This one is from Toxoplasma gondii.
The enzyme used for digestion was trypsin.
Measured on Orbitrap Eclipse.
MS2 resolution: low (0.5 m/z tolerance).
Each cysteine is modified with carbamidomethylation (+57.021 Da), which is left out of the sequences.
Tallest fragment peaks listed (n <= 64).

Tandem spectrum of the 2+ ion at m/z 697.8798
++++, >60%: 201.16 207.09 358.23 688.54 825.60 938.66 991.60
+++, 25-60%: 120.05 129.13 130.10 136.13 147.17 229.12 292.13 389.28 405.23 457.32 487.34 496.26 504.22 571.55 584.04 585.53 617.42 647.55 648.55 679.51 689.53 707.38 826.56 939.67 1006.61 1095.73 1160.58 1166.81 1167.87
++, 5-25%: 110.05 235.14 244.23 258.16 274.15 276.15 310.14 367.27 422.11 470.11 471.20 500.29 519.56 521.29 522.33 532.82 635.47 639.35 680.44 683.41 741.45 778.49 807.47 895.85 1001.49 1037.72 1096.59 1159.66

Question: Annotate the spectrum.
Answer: y1 (147.17), y2 (276.15), y3 (389.28), y4 (504.22), y5 (617.42), y6 (688.54), y7 (825.60), y8 (938.66), y8^2 (470.11), y9 (1037.72), y9^2 (519.56), y10 (1166.81), y10^2 (584.04), y11^2 (648.55), b2 (229.12), b3 (358.23), b4 (457.32), b6 (707.38), b7 (778.49), b9 (1006.61), y1-H2O (129.13), y2-H2O (258.16), y4-NH3 (487.34), a2 (201.16), imm H (110.05), y7 isotope (826.56), y8 isotope (939.67), y10 isotope (1167.87)

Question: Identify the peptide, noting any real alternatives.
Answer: VEEVIHALDLEK
Confidence: confident, 99%
Competing matches: none close

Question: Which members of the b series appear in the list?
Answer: b2, b3, b4, b6, b7 and b9.

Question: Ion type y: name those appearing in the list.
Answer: y1, y2, y3, y4, y5, y6, y7, y8, y9, y10 and y11.

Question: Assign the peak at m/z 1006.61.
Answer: The signal at m/z 1006.61 is annotated b9: the first 9 residues (VEEVIHALD), charge 1+.